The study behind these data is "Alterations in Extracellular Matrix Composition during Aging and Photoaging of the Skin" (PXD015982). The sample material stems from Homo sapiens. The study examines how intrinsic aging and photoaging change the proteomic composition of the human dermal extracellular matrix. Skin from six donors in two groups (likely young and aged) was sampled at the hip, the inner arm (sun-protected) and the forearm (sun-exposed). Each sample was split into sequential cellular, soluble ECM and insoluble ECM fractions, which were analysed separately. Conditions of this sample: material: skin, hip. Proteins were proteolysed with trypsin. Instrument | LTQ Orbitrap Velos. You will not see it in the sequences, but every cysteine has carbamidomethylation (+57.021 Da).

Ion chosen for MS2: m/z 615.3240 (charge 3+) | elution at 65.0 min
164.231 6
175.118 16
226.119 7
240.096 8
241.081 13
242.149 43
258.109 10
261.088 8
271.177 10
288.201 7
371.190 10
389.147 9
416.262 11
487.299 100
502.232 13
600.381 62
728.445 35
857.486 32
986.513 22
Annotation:
ion	m/z
y1	175.118
internal-QE-18	240.096
b2	242.149
internal-QE	258.109
internal-EM	261.088
y2-17	271.177
y2	288.201
b3	371.190
internal-QEM	389.147
y3	416.262
y4	487.299
b4	502.232
y5	600.381
y6	728.445
y7	857.486
y8	986.513
First choice: IQEMIGSVEEQLAQLR
ID confidence: confident
PTMs: none
Monoisotopic mass: 1842.9509 Da
Precursor mass error: -0.4 ppm
Intensity explained: 94%
Bonds covered: 11 of 15
Source protein: Keratin, type I cytoskeletal 14 (KRT14, P02533)
Residues: 373-388
Species: Homo sapiens
Observed mass: 1842.950 Da
Peptide ends: one end was not made by the enzyme
Order not fixed by the main ion series: I1-Q2, I5-V8